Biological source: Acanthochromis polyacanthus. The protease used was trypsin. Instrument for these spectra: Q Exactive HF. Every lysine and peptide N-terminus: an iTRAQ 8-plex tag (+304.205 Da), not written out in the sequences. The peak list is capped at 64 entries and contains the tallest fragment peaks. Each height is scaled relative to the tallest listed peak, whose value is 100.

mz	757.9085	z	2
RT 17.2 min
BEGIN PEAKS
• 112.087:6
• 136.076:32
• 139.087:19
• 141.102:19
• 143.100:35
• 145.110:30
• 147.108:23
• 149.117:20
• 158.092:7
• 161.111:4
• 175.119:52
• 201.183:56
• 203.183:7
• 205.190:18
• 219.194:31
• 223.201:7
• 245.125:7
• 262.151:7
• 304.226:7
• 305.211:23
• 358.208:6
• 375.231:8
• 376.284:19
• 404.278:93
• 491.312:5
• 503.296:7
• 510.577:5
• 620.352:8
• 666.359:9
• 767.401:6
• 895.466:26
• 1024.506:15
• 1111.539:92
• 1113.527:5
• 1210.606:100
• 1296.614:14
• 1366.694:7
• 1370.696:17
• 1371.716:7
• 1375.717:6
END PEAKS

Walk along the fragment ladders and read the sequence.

Precursor neutral mass is 1513.802 Da (m/z 757.9085, charge state 2+).

Stepping through the y ions from the C-terminus, beginning from water plus a proton (19.018):
y1 175.119: +156.101 = R
y2 262.151: +87.032 = S
y3 375.231: +113.080 = L/I
y4 503.296: +128.065 = Q
y5 666.359: +163.063 = Y
y6 767.401: +101.042 = T
y7 895.466: +128.065 = Q
y8 1024.506: +129.040 = E
y9 1111.539: +87.033 = S
From the last y ion to the intact peptide (MH+): 403.27 = V with the terminal +304.21

b series | from N-terminus | start H+ (1.007):
b1 404.278: +403.271 = V with the terminal +304.21
b2 491.312: +87.034 = S
b3 620.352: +129.040 = E

VSEQTYQLSR matches; calculated mass 1513.804 Da. The masses do not tell L from I, so that choice is not read from the ladders.

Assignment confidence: almost certain
Identified fragments: 175.119 is y1, 262.151 is y2, 375.231 is y3, 503.296 is y4, 666.359 is y5, 767.401 is y6, 895.466 is y7, 1024.506 is y8, 1111.539 is y9, 404.278 is b1, 491.312 is b2, 620.352 is b3, 158.092 is y1-NH3, 245.125 is y2-NH3, 358.208 is y3-NH3, 376.284 is a1, 112.087 is immonium R-NH3, 136.076 is immonium Y, 305.211 is intact tag